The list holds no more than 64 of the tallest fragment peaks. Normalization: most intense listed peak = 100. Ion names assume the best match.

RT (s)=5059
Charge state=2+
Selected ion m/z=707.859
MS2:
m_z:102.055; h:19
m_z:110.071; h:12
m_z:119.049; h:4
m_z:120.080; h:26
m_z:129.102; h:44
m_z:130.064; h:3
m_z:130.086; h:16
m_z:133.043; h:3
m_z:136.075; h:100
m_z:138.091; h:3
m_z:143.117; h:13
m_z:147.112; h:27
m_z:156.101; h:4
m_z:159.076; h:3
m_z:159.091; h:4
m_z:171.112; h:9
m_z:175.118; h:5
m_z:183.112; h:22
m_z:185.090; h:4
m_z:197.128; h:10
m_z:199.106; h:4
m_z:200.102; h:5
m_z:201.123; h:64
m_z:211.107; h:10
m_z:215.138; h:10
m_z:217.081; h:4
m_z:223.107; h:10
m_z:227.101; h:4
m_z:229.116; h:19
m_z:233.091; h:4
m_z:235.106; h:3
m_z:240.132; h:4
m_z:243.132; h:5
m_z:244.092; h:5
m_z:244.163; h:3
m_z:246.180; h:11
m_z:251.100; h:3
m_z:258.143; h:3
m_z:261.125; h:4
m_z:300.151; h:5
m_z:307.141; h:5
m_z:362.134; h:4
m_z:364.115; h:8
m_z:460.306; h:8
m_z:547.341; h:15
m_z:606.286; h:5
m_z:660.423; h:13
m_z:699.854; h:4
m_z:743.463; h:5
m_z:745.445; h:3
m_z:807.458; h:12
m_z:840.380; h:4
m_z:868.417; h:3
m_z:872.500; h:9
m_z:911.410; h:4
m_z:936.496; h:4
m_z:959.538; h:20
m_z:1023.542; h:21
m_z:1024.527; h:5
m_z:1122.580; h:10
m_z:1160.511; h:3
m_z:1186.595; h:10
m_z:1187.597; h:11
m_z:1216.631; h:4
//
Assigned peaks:
  136.075 imm Y
  201.123 a2
  129.102 y1-H2O
  147.112 y1
  1023.542 y9
  959.538 y9-CH4SO
  229.116 b2
  102.055 a1
  130.086 y1-NH3
  547.341 y5
  660.423 y6
  807.458 y7
  246.180 y2
  1187.597 y10 13C
  215.138 int. TL
  223.107 int. YS-CO
  1186.595 y10
  197.128 int. TL-H2O
  211.107 b2-H2O
  872.500 y8-CH4SO
  364.115 int. SEM[Oxidation]
  460.306 y4
  743.463 y7-CH4SO
  217.081 int. SE
  233.091 int. YS-H2O
  261.125 int. M[Oxidation]I
  936.496 y8
  251.100 int. YS
Best hit: EVYSEM[Oxidation]ISTLVK, almost certain
Molecular formula: C62H103N13O22S; Bonds covered: 9 of 11

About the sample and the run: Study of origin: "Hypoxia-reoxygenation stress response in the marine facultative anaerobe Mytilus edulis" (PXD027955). Sample source (organism): Mytilus edulis. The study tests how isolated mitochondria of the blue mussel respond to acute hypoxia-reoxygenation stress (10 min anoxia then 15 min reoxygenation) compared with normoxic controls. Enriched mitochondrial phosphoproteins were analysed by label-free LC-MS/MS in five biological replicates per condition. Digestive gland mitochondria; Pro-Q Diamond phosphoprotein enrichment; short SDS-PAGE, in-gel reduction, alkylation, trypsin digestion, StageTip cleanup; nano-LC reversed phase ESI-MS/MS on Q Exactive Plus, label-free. Recorded for this sample: material: digestive gland mitochondria; extract: phosphoprotein enrichment; treatment: normoxic control. The digesting enzyme was trypsin.